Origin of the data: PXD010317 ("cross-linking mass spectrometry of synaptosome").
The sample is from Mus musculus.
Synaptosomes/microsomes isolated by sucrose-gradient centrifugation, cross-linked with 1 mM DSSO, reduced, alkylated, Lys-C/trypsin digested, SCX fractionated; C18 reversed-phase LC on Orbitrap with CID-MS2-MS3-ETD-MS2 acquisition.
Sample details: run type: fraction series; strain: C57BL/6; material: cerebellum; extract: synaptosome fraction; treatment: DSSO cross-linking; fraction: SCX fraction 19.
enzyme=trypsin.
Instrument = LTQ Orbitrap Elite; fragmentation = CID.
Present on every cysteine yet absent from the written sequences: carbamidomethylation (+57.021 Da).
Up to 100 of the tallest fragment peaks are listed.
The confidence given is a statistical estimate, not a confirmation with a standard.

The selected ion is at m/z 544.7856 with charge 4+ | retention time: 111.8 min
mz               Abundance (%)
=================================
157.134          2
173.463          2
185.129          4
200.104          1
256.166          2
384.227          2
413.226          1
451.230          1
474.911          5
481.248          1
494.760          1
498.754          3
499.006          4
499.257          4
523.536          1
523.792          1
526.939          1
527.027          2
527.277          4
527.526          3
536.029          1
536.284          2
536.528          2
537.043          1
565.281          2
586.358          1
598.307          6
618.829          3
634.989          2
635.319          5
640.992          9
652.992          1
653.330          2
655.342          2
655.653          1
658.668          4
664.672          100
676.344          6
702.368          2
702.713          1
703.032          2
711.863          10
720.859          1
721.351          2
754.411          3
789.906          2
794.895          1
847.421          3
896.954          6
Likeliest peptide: ALAQVDGVADFTVDRWERK (99%)
Chemical formula: C96H150N28O30 | Precursor error: +2.8 ppm | Cleavages seen: 10 of 18 | Source protein: Oxygen-dependent coproporphyrinogen-III oxidase, mitochondrial (Cpox, P36552) | Residues: 155-173 | Measured neutral mass: 2175.113 Da | Stretches of unproven order: F11-K19
Marked peaks:
| m/z | ion |
|---|---|
| 157.134 | a2 |
| 185.129 | b2 |
| 200.104 | int. AQ |
| 256.166 | b3 |
| 384.227 | b4 |
| 451.230 | y10 3+ |
| 474.911 | y11 3+ |
| 498.754 | y17 4+ |
| 499.006 | y17 4+ isotope |
| 499.257 | y17 4+ 2nd isotope |
| 526.939 | y13 3+ |
| 527.027 | y18 4+ |
| 527.277 | y18 4+ isotope |
| 527.526 | y18 4+ 2nd isotope |
| 536.284 | y8-H2O 2+ |
| 565.281 | y14 3+ |
| 598.307 | y15 3+ |
| 618.829 | y9 2+ |
| 640.992 | y16 3+ |
| 655.342 | b7 |
| 664.672 | y17 3+ |
| 676.344 | y10 2+ |
| 702.368 | y18 3+ |
| 711.863 | y11 2+ |
| 754.411 | b8 |
| 789.906 | y13 2+ |
| 847.421 | y14 2+ |
| 896.954 | y15 2+ |